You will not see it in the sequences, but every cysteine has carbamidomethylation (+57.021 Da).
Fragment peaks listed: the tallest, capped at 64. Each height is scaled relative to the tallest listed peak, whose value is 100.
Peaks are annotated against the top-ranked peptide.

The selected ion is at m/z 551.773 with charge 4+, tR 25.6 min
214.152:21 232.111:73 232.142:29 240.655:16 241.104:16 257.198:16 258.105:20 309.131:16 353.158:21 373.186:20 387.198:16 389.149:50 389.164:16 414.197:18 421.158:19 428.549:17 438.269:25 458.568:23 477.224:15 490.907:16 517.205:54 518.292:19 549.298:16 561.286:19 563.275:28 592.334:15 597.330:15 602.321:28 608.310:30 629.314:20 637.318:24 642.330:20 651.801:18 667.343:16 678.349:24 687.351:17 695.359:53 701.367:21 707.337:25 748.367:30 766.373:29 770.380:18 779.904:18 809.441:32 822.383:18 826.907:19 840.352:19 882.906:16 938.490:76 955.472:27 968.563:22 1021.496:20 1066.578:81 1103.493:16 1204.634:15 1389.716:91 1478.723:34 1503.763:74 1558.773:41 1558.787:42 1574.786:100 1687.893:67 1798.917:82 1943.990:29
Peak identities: y3 (438.269); y6 (809.441); y7 (938.490); y8 (1066.578); y9^2+ (602.321); y10 (1389.716); y10^2+ (695.359); y11 (1503.763); y12 (1574.786); y13 (1687.893); b3 (389.149); b4 (517.205); y2-18 (257.198); y4-18 (549.298); y5-18 (678.349); y14-17 (1798.917); a2 (232.111)
Shortlist:
#1 CVEQLANWHKELEEYKK | 99%
PTMs: only the fixed ones
Formula: C98H150N26O30S
Share of listed intensity explained: 49%
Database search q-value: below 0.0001
Protein: Alpha-galactosidase (melA, P06720)
Taxon: Escherichia coli

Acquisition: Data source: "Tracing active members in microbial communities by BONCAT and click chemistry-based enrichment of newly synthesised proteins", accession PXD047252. The study covers Saccharomyces cerevisiae and Escherichia coli str. K-12 substr. W3110. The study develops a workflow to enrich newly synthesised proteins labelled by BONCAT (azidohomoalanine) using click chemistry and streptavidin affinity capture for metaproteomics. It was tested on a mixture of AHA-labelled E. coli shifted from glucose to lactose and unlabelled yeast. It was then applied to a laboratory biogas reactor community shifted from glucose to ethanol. The peptides come from proteins digested with trypsin. Acquisition instrument: Bruker Daltonics timsTOF series.